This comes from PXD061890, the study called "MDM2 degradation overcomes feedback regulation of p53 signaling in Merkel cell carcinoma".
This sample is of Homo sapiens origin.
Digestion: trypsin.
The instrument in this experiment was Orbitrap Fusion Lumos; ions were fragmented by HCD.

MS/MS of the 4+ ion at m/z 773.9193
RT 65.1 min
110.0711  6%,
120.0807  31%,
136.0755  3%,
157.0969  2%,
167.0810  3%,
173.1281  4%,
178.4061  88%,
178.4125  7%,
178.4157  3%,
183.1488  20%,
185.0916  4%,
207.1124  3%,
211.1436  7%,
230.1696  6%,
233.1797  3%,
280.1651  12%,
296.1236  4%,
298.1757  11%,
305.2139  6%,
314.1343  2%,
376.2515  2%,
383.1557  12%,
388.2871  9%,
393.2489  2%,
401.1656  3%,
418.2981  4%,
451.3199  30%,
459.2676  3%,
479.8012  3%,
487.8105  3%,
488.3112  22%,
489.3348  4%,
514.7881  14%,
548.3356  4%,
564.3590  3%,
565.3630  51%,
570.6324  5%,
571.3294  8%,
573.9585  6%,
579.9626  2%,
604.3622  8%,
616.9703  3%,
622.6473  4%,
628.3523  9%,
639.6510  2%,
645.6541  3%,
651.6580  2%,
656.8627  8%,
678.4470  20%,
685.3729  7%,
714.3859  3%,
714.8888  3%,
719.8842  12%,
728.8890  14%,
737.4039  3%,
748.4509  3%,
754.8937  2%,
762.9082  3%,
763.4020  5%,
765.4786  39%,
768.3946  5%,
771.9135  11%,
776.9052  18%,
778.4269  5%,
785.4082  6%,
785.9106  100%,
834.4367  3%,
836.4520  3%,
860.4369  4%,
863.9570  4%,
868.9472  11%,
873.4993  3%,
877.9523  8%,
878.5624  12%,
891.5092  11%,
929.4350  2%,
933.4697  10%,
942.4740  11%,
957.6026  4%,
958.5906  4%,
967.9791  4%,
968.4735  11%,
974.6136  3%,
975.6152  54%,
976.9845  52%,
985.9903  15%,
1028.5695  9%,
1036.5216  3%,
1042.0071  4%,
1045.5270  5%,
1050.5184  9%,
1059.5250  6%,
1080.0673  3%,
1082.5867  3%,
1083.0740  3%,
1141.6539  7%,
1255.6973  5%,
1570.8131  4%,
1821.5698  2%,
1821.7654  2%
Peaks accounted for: 785.9106 = b13²⁺; 975.6152 = y6; 976.9845 = b17-H2O²⁺; 565.3630 = y2; 765.4786 = y4; 120.0807 = F immonium; 451.3199 = y1; 488.3112 = y6²⁺; 183.1488 = internal PL-CO; 678.4470 = y3; 776.9052 = b13-H2O²⁺; 985.9903 = b17²⁺; 514.7881 = b7²⁺; 728.8890 = b12²⁺; 280.1651 = internal PLS-H2O; 719.8842 = b12-H2O²⁺; 878.5624 = y5; 942.4740 = b16²⁺; 891.5092 = b6; 298.1757 = internal PLS; 868.9472 = b15-H2O²⁺; 933.4697 = b16-H2O²⁺; 1050.5184 = b18-H2O²⁺; 628.3523 = b9²⁺; 1028.5695 = b7; 656.8627 = b10²⁺; 877.9523 = b15²⁺; 571.3294 = b8²⁺; 604.3622 = b3; 211.1436 = internal PL; 685.3729 = b11²⁺; 1141.6539 = b8; 305.2139 = intact tag; 1059.5250 = b18²⁺; 110.0711 = H immonium; 1255.6973 = b9; 778.4269 = b5; 296.1236 = internal PSE-H2O; 958.5906 = y6-NH3; 489.3348 = b2; 548.3356 = y2-NH3; 1570.8131 = b13; 185.0916 = internal PS; 418.2981 = b1; 957.6026 = y6-H2O; 401.1656 = internal PSES; 167.0810 = internal PS-H2O; 834.4367 = b14²⁺; 479.8012 = y6-NH3²⁺; 748.4509 = y4-NH3; 873.4993 = b6-H2O; 157.0969 = internal PS-CO; 314.1343 = internal PSE
Leading candidate: (tmtpro)-LADSSLHLNGGSNPSESFPLSLNK(tmtpro)
Confidence in the match: high
Alternatives: none close
PTMs: a TMTpro tag on the N-terminus and a TMTpro tag on K24 | Molecular formula: C123[13C]14H220N32[15N]4O44 | Monoisotopic mass: 3091.6435 Da | Error: +1.5 ppm | Matched intensity: 73% | From protein: Mastermind-like protein 1 (MAML1, Q92585) | Residues: 191-214 | Residues the ladder does not order: none